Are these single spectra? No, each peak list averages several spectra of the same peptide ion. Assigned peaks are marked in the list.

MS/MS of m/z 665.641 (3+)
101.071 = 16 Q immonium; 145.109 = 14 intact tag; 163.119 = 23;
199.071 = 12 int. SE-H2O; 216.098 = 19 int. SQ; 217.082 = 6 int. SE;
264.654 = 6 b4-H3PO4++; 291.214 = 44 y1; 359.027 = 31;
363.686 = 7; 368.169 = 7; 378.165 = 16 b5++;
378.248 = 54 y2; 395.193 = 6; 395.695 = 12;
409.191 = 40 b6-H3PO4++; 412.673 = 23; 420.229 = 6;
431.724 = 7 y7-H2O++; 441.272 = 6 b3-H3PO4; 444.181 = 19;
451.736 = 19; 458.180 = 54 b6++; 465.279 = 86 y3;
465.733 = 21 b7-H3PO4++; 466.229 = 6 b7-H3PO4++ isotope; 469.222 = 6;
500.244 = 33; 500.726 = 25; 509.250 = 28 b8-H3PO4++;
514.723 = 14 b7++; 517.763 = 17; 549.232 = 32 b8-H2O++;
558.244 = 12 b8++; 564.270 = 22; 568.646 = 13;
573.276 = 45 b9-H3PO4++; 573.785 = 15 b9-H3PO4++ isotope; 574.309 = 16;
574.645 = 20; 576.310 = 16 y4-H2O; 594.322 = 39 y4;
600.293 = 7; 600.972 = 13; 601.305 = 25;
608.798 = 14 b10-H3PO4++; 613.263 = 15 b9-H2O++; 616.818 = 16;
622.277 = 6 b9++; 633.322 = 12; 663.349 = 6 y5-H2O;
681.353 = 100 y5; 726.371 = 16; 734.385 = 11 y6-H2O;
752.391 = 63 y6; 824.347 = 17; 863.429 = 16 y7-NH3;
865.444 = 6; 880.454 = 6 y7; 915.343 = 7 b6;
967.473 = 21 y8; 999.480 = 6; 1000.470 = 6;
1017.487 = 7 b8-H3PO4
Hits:
  [iTRAQ4plex]-ARS[Phospho]SEC[Carbamidomethyl]LSQASESSK[iTRAQ4plex]: 0.55
  [iTRAQ4plex]-ARSS[Phospho]EC[Carbamidomethyl]LSQASESSK[iTRAQ4plex]: 0.45
The fragments leave the site open.
Taxon: Mus musculus

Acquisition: Sample: Mus musculus. For these spectra the fragmentation method was HCD.